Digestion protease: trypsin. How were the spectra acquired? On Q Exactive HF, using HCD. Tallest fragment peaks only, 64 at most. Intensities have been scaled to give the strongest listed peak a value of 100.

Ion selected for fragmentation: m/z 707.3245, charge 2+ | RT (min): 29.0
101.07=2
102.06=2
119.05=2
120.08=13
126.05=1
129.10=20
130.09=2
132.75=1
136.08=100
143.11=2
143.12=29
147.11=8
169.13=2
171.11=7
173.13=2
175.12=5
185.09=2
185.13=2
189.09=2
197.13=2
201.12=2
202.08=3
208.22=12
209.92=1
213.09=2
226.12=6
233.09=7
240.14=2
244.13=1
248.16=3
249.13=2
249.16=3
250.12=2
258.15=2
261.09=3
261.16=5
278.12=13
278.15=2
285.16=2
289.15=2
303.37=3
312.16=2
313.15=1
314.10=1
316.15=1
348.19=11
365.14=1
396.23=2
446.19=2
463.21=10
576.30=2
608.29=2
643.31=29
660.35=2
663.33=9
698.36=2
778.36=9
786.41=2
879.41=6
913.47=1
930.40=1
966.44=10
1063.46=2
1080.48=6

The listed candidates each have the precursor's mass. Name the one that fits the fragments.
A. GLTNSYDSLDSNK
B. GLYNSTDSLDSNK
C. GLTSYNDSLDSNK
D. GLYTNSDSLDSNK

Candidate B. b and y ions with a match: 8 for A, 11 for B, 8 for C and 9 for D.

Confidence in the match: 99%
Annotated peaks:
- 147.11: y1 +K
- 261.16: y2 +N
- 348.19: y3 +S
- 463.21: y4 +D
- 576.30: y5 +L
- 663.33: y6 +S
- 778.36: y7 +D
- 879.41: y8 +T
- 966.44: y9 +S
- 1080.48: y10 +N
- 171.11: b2 +GL
- 129.10: y1-H2O
- 130.09: y1-NH3
- 244.13: y2-NH3
- 446.19: y4-NH3
- 1063.46: y10-NH3
- 143.12: a2
- 173.13: int(SL-CO)
- 189.09: int(ST)
- 201.12: int(SL)
- 202.08: int(NS)
- 250.12: int(YN-CO)
- 278.12: int(YN)
- 316.15: int(DSL)
- 365.14: int(YNS)
- 136.08: imm Y